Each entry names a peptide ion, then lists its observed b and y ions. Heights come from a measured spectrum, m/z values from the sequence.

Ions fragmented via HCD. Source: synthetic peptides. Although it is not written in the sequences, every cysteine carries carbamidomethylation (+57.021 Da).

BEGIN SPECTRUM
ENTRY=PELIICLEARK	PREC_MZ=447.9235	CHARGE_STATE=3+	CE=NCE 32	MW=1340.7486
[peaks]
147.11 (rel. 5.11) y1
187.63 (rel. 1.93) y3^2+
227.10 (rel. 57.18) b2
252.15 (rel. 2.07) y4^2+
303.21 (rel. 4.81) y2
308.69 (rel. 5.76) y5^2+
340.19 (rel. 100.00) b3
374.25 (rel. 56.64) y3
388.71 (rel. 23.86) y6^2+
445.25 (rel. 22.75) y7^2+
453.27 (rel. 90.48) b4
501.79 (rel. 13.72) y8^2+
503.29 (rel. 99.46) y4
558.33 (rel. 12.33) y9^2+
566.35 (rel. 30.83) b5
616.38 (rel. 87.99) y5
622.86 (rel. 10.36) y10^2+
726.39 (rel. 8.25) b6
776.41 (rel. 94.14) y6
889.49 (rel. 48.29) y7
1002.58 (rel. 11.13) y8
END SPECTRUM

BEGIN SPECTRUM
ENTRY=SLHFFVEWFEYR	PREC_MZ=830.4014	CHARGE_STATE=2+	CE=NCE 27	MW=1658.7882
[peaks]
175.12 (rel. 4.04) y1
338.18 (rel. 83.64) y2
467.22 (rel. 4.67) y3
485.25 (rel. 29.64) b4
614.29 (rel. 9.08) y4
632.32 (rel. 15.77) b5
730.34 (rel. 100.00) y10^2+
731.39 (rel. 10.99) b6
786.89 (rel. 3.38) y11^2+
800.37 (rel. 17.43) y5
860.43 (rel. 8.00) b7
929.42 (rel. 28.93) y6
1028.48 (rel. 30.54) y7
1046.51 (rel. 4.42) b8
1175.55 (rel. 62.79) y8
1193.58 (rel. 1.69) b9
1322.62 (rel. 61.77) y9
1459.68 (rel. 1.63) y10
END SPECTRUM

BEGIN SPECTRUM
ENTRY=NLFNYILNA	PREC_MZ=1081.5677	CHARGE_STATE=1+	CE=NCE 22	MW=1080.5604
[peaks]
204.10 (rel. 1.97) y2
228.13 (rel. 2.71) b2
317.18 (rel. 2.09) y3
375.20 (rel. 7.92) b3
430.27 (rel. 4.10) y4
489.25 (rel. 14.32) b4
593.33 (rel. 10.88) y5
652.31 (rel. 78.22) b5
707.37 (rel. 11.80) y6
765.39 (rel. 100.00) b6
854.44 (rel. 8.66) y7
878.48 (rel. 58.01) b7
992.52 (rel. 25.81) b8
END SPECTRUM

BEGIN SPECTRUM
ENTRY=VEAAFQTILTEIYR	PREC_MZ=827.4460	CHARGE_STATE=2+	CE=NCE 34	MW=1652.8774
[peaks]
175.12 (rel. 15.49) y1
229.12 (rel. 93.16) b2
300.16 (rel. 100.00) b3
338.18 (rel. 15.98) y2
371.19 (rel. 30.69) b4
451.27 (rel. 17.55) y3
518.26 (rel. 7.27) b5
580.31 (rel. 15.70) y4
642.35 (rel. 0.41) y10^2+
646.32 (rel. 2.94) b6
681.36 (rel. 40.82) y5
713.39 (rel. 0.38) y12^2+
747.37 (rel. 2.19) b7
794.44 (rel. 64.16) y6
860.45 (rel. 1.02) b8
907.52 (rel. 41.58) y7
973.54 (rel. 0.50) b9
1008.57 (rel. 78.12) y8
1074.58 (rel. 0.43) b10
1136.63 (rel. 65.97) y9
1283.70 (rel. 56.93) y10
1354.74 (rel. 19.82) y11
1425.77 (rel. 19.45) y12
1554.82 (rel. 1.50) y13
END SPECTRUM

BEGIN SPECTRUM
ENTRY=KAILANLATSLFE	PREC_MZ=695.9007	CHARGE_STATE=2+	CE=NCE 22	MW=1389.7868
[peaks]
148.06 (rel. 11.30) y1
200.14 (rel. 0.85) b2
295.13 (rel. 100.00) y2
313.22 (rel. 4.84) b3
398.26 (rel. 1.63) b8^2+
408.21 (rel. 6.30) y3
426.31 (rel. 6.16) b4
448.78 (rel. 2.11) b9^2+
492.30 (rel. 8.51) b10^2+
495.24 (rel. 6.34) y4
497.34 (rel. 6.81) b5
548.84 (rel. 21.95) b11^2+
596.29 (rel. 6.36) y5
611.39 (rel. 2.66) b6
622.37 (rel. 28.12) b12^2+
667.33 (rel. 4.84) y6
724.47 (rel. 7.23) b7
780.41 (rel. 1.64) y7
795.51 (rel. 8.72) b8
894.46 (rel. 1.99) y8
896.56 (rel. 7.60) b9
983.59 (rel. 12.73) b10
1096.67 (rel. 52.98) b11
1191.66 (rel. 0.50) y11
1243.74 (rel. 5.79) b12
END SPECTRUM

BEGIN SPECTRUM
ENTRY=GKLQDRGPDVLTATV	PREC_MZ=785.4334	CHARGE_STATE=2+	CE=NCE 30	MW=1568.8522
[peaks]
118.09 (rel. 1.78) y1
186.12 (rel. 18.90) b2
219.13 (rel. 53.12) y2
290.17 (rel. 6.89) y3
299.21 (rel. 7.39) b3
391.22 (rel. 8.29) y4
427.27 (rel. 3.34) b4
484.25 (rel. 25.12) b9^2+
504.30 (rel. 4.74) y5
533.79 (rel. 39.84) b10^2+
542.29 (rel. 8.57) b5
590.33 (rel. 80.37) b11^2+
640.85 (rel. 89.45) b12^2+
676.37 (rel. 100.00) b13^2+
698.39 (rel. 8.88) b6
718.40 (rel. 24.34) y7
726.89 (rel. 78.32) b14^2+
755.42 (rel. 3.52) b7
967.50 (rel. 33.74) b9
1028.57 (rel. 7.28) y10
1066.56 (rel. 31.76) b10
1143.60 (rel. 4.08) y11
1179.65 (rel. 46.22) b11
1271.66 (rel. 6.44) y12
1280.70 (rel. 10.36) b12
1351.73 (rel. 20.65) b13
1384.74 (rel. 9.06) y13
END SPECTRUM

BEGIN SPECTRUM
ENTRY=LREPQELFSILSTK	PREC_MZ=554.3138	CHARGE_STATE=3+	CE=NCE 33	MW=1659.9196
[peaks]
147.11 (rel. 8.48) y1
200.12 (rel. 0.87) b3^2+
248.16 (rel. 10.33) y2
248.65 (rel. 2.49) b4^2+
270.19 (rel. 5.87) b2
312.68 (rel. 16.21) b5^2+
335.19 (rel. 32.25) y3
377.20 (rel. 21.34) b6^2+
398.23 (rel. 5.50) y7^2+
399.24 (rel. 14.21) b3
433.74 (rel. 9.80) b7^2+
448.28 (rel. 32.71) y4
496.29 (rel. 6.74) b4
507.27 (rel. 1.82) b8^2+
550.79 (rel. 1.62) b9^2+
561.36 (rel. 20.50) y5
624.35 (rel. 32.62) b5
648.39 (rel. 72.85) y6
753.39 (rel. 100.00) b6
774.43 (rel. 1.41) y13^2+
795.46 (rel. 77.25) y7
866.47 (rel. 30.00) b7
908.55 (rel. 12.78) y8
1013.54 (rel. 2.70) b8
1037.59 (rel. 6.79) y9
1100.57 (rel. 1.96) b9
END SPECTRUM

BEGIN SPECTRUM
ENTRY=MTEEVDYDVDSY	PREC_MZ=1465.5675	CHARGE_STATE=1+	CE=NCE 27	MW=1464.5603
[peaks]
233.10 (rel. 10.63) b2
269.11 (rel. 3.34) y2
362.14 (rel. 16.19) b3
384.14 (rel. 3.26) y3
483.21 (rel. 5.04) y4
491.18 (rel. 100.00) b4
590.25 (rel. 56.35) b5
598.24 (rel. 4.41) y5
705.28 (rel. 79.74) b6
761.30 (rel. 9.28) y6
868.34 (rel. 31.93) b7
975.39 (rel. 6.32) y8
983.37 (rel. 68.41) b8
1082.43 (rel. 21.18) b9
1197.46 (rel. 12.26) b10
1284.49 (rel. 5.17) b11
END SPECTRUM

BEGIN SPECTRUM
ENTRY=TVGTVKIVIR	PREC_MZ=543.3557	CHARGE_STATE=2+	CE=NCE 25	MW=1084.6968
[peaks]
175.12 (rel. 11.82) y1
201.12 (rel. 26.71) b2
258.14 (rel. 4.63) b3
288.20 (rel. 2.75) y2
314.73 (rel. 0.56) y5^2+
359.19 (rel. 7.41) b4
364.26 (rel. 1.70) y6^2+
387.27 (rel. 5.94) y3
414.79 (rel. 6.91) y7^2+
443.30 (rel. 100.00) y8^2+
458.26 (rel. 4.27) b5
492.83 (rel. 12.57) y9^2+
500.36 (rel. 13.01) y4
586.36 (rel. 1.52) b6
628.45 (rel. 25.46) y5
699.44 (rel. 2.73) b7
727.52 (rel. 13.46) y6
798.51 (rel. 1.48) b8
828.57 (rel. 4.50) y7
885.59 (rel. 53.37) y8
911.59 (rel. 4.60) b9
984.66 (rel. 0.66) y9
END SPECTRUM

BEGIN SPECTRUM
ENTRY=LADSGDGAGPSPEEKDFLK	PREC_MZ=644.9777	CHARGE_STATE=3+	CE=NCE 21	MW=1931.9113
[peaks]
147.11 (rel. 0.59) y1
185.13 (rel. 27.51) b2
260.20 (rel. 0.23) y2
300.16 (rel. 6.52) b3
387.19 (rel. 3.50) b4
407.27 (rel. 0.93) y3
444.21 (rel. 0.85) b5
503.27 (rel. 1.61) y8^2+
522.29 (rel. 0.25) y4
559.24 (rel. 1.78) b6
595.31 (rel. 1.95) y10^2+
616.26 (rel. 0.34) b7
623.82 (rel. 7.16) y11^2+
659.34 (rel. 1.62) y12^2+
687.29 (rel. 1.70) b8
687.85 (rel. 8.18) y13^2+
744.32 (rel. 0.66) b9
745.36 (rel. 6.76) y14^2+
763.83 (rel. 1.06) b16^2+
773.87 (rel. 15.99) y15^2+
779.43 (rel. 0.29) y6
817.39 (rel. 20.35) y16^2+
874.90 (rel. 100.00) y17^2+
910.42 (rel. 29.98) y18^2+
928.40 (rel. 0.40) b11
1005.53 (rel. 0.90) y8
1189.61 (rel. 0.40) y10
1246.63 (rel. 0.40) y11
END SPECTRUM

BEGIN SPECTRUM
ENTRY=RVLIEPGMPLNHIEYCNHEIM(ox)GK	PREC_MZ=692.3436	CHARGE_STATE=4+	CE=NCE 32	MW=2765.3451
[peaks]
147.11 (rel. 8.69) y1
204.13 (rel. 8.22) y2
306.20 (rel. 3.73) b5^2+
351.17 (rel. 9.70) y3
354.72 (rel. 3.41) b6^2+
369.26 (rel. 13.84) b3
383.23 (rel. 5.65) b7^2+
464.25 (rel. 8.87) y4
482.34 (rel. 32.18) b4
516.23 (rel. 6.45) y12^3+
554.25 (rel. 4.93) y13^3+
584.25 (rel. 7.06) y9^2+
593.30 (rel. 10.11) y5
611.39 (rel. 64.70) b5
624.29 (rel. 52.78) y15^3+
648.77 (rel. 7.81) y10^2+
667.97 (rel. 7.04) y16^3+
679.37 (rel. 15.75) b12^2+
705.31 (rel. 15.97) y11^2+
719.33 (rel. 11.38) y18^3+
725.36 (rel. 2.92) b18^3+
730.36 (rel. 4.24) y6
765.46 (rel. 100.00) b7
768.37 (rel. 7.57) b19^3+
773.84 (rel. 14.86) y12^2+
800.44 (rel. 7.19) b14^2+
830.86 (rel. 16.31) y13^2+
844.40 (rel. 3.61) y7
881.97 (rel. 6.16) b15^2+
887.41 (rel. 7.13) y14^2+
896.50 (rel. 62.89) b8
935.93 (rel. 43.09) y15^2+
1004.43 (rel. 4.90) y8
1078.49 (rel. 6.15) y18^2+
1106.64 (rel. 5.76) b10
1167.49 (rel. 5.27) y9
1220.68 (rel. 7.24) b11
1296.53 (rel. 7.26) y10
1409.62 (rel. 4.95) y11
END SPECTRUM

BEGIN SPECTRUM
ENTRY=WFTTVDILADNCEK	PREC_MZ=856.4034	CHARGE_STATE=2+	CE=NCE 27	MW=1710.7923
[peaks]
147.11 (rel. 3.94) y1
276.16 (rel. 1.94) y2
334.15 (rel. 43.07) b2
435.20 (rel. 21.57) b3
436.19 (rel. 6.88) y3
536.25 (rel. 3.47) b4
550.23 (rel. 22.78) y4
635.32 (rel. 6.90) b5
665.26 (rel. 26.44) y5
689.83 (rel. 1.74) y12^2+
736.29 (rel. 64.60) y6
750.35 (rel. 9.34) b6
763.36 (rel. 0.65) y13^2+
849.38 (rel. 73.63) y7
863.43 (rel. 6.81) b7
962.46 (rel. 31.20) y8
976.51 (rel. 3.02) b8
1047.55 (rel. 0.72) b9
1077.49 (rel. 100.00) y9
1176.56 (rel. 33.35) y10
1277.60 (rel. 32.79) y11
1378.65 (rel. 61.23) y12
1525.72 (rel. 5.82) y13
END SPECTRUM

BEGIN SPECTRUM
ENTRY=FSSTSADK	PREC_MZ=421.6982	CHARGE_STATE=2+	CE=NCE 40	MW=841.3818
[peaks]
147.11 (rel. 100.00) y1
235.11 (rel. 16.58) b2
262.14 (rel. 50.78) y2
333.18 (rel. 29.08) y3
420.21 (rel. 34.08) y4
521.26 (rel. 10.54) y5
608.29 (rel. 18.84) y6
695.32 (rel. 13.51) y7
END SPECTRUM

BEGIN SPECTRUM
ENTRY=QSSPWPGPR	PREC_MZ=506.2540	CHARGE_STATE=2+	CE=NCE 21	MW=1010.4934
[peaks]
175.12 (rel. 8.89) y1
216.10 (rel. 16.74) b2
272.17 (rel. 2.09) y2
303.13 (rel. 7.82) b3
329.19 (rel. 7.98) y3
355.19 (rel. 100.00) y6^2+
398.71 (rel. 7.10) y7^2+
426.25 (rel. 94.34) y4
612.33 (rel. 7.70) y5
709.38 (rel. 32.32) y6
796.41 (rel. 21.18) y7
883.44 (rel. 7.16) y8
END SPECTRUM